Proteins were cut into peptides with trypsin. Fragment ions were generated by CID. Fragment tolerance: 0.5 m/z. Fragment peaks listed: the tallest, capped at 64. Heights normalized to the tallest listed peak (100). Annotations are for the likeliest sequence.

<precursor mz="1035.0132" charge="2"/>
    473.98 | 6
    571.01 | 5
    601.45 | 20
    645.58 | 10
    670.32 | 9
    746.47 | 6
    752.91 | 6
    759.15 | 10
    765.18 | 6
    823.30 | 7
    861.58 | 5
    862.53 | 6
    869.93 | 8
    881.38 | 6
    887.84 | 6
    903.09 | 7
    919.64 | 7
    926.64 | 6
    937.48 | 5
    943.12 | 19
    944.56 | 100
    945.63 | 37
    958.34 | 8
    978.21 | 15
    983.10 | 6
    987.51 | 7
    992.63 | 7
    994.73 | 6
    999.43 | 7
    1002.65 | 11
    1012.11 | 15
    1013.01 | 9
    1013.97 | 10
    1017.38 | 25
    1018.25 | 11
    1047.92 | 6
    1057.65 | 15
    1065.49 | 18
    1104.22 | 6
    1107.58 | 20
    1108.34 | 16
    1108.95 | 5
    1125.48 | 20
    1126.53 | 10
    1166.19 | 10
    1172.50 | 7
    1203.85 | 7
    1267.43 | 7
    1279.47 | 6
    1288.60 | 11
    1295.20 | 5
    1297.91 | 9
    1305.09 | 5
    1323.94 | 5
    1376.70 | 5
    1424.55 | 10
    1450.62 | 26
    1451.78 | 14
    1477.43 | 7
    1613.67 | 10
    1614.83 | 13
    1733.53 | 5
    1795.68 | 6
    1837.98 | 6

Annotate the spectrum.
944.56 -> y9, 945.63 -> y9 M+1, 1450.62 -> y13, 601.45 -> b6-H2O, 1107.58 -> b10-H2O, 1125.48 -> b10, 943.12 -> y17^2, 1057.65 -> y10, 1451.78 -> y13 M+1, 1424.55 -> b13, 1126.53 -> b10 M+1, 1613.67 -> y14, 1172.50 -> y11, 746.47 -> y7, 1837.98 -> b17

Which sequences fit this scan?
1. LASALYYDDLPTTGNELGR (0.99)

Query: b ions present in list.
b10, b13 and b17.

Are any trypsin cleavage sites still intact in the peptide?
No missed cleavages.

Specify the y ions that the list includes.
y7, y9, y10, y11, y13, y14 and y17.